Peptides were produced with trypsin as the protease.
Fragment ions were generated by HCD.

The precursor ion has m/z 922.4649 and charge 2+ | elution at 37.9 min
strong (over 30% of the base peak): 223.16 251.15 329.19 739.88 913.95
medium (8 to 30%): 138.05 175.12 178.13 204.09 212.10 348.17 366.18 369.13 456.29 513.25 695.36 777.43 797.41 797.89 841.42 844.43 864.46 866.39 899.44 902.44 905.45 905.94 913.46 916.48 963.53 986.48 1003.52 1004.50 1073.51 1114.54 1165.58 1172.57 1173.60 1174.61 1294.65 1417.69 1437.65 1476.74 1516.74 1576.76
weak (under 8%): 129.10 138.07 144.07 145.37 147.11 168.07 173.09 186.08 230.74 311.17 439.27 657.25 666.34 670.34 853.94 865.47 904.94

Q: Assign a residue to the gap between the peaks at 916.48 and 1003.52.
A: The gap amounts to 87.04; the matching residue is serine (S) at residue mass 87.03.

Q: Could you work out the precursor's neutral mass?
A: Neutral mass: 1842.915 Da; formula: (m/z − 1.00728) × 2.

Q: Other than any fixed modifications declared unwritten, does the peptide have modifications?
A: Nope.

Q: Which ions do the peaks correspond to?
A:
* 739.88 = y14^2
* 913.95 = p-NH3^2
* 223.16 = a2
* 251.15 = b2
* 329.19 = y3
* 913.46 = p-H2O^2
* 1576.76 = y15-NH3
* 797.89 = b15-H2O^2
* 348.17 = b3-H2O
* 366.18 = b3
* 175.12 = y1
* 986.48 = y10-NH3
* 899.44 = y9-NH3
* 916.48 = y9
* 841.42 = b7
* 513.25 = b4
* 1003.52 = y10
* 695.36 = b6-H2O
* 1114.54 = y11-NH3
* 853.94 = y16^2
* 666.34 = y13^2

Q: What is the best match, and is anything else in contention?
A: HIDFSLQSPYGGGRPGR
ID confidence: 99%
Alternative assignments: none found

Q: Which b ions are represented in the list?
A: b2, b3, b4 and b7.

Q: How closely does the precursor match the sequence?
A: The calculated m/z equals 922.4635; accordingly, the error equals +1.5 ppm.

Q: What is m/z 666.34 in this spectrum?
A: You are looking at y13^2 at m/z 666.34, which corresponds to the last 13 residues (SLQSPYGGGRPGR), charge 2+.

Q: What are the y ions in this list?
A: y1, y3, y9, y10, y13, y14 and y16.